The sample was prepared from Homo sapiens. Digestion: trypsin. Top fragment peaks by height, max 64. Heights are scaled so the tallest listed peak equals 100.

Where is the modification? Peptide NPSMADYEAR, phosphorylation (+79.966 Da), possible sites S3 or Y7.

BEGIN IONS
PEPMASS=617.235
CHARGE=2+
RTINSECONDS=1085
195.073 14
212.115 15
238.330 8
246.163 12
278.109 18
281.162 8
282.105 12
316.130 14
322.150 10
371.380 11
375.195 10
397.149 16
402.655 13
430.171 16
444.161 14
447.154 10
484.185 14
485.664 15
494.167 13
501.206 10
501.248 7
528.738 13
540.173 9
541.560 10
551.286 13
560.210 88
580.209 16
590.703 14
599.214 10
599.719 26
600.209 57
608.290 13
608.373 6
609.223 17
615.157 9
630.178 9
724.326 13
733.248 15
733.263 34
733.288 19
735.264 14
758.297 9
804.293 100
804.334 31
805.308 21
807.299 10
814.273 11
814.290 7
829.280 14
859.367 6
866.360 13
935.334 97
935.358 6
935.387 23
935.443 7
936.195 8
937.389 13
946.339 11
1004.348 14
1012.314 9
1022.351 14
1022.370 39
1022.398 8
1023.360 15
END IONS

Y7 carries the modification: NPSMADY[+79.9663]EAR. Checked against b4 at 430.171, y6 at 804.293 and y7 at 935.334: Y7 fits, no fit for S3.

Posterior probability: 99%
Annotation:
195.073 b2-NH3
282.105 b3-NH3
316.130 int PSM
375.195 y3
402.655 y6++
430.171 b4
484.185 b5-NH3
501.206 b5
560.210 y9++
599.214 b6-NH3
600.209 y4-H2O
733.248 y5
804.293 y6
935.334 y7
1004.348 y8-H2O
1022.370 y8